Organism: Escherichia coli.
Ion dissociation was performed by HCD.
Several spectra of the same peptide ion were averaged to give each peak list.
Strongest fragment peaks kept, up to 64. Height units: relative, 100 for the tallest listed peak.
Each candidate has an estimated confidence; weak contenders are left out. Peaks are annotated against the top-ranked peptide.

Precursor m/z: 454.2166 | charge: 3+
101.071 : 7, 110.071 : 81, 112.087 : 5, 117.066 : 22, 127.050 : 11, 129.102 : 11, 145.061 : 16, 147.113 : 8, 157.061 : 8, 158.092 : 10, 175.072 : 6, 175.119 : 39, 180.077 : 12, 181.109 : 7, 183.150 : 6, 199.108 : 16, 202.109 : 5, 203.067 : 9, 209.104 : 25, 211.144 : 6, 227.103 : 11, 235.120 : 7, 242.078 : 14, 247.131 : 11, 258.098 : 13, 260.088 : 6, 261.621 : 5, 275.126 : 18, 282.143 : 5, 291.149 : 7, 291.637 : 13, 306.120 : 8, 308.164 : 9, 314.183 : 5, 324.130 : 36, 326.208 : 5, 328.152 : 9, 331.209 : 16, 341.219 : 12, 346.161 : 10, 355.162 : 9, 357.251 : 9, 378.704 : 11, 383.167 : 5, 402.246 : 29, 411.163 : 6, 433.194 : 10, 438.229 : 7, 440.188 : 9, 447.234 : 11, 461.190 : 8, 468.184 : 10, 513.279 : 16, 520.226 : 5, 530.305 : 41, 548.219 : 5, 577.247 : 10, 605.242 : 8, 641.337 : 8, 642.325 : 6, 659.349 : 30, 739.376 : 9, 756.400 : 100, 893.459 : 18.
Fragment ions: 101.071: immonium Q; 110.071: immonium H; 112.087: immonium R-NH3; 117.066: a2; 127.050: b2-H2O; 145.061: b2; 158.092: y1-NH3; 175.072: int(SD-CO); 175.119: y1; 181.109: int(AH-CO); 199.108: int(PE-CO); 203.067: int(SD); 209.104: int(AH); 227.103: int(PE); 235.120: int(HP); 242.078: b3-H2O; 247.131: int(HH-CO); 260.088: b3; 275.126: int(HH); 314.183: y3-NH3; 324.130: int(DAH); 331.209: y3; 346.161: int(AHH); 355.162: int(PEQ); 378.704: y7^2+; 402.246: y4; 411.163: int(SDAH); 438.229: y8-H2O^2+; 440.188: a5; 447.234: y8^2+; 461.190: int(DAHH); 468.184: b5; 513.279: y5-NH3; 530.305: y5; 577.247: a6; 605.242: b6; 641.337: y6-H2O; 642.325: y6-NH3; 659.349: y6; 739.376: y7-NH3; 756.400: y7; 893.459: y8
Candidate peptides:
1. GSDAHHPEQAGVR, probability 99%
Modifications: none
Formula: C55H85N21O20
Monoisotopic mass: 1359.6280 Da
Share of listed intensity explained: 81%
Cleavages seen: 9 of 12
Stretches of unproven order: G1-S2, A4-H5, G11-V12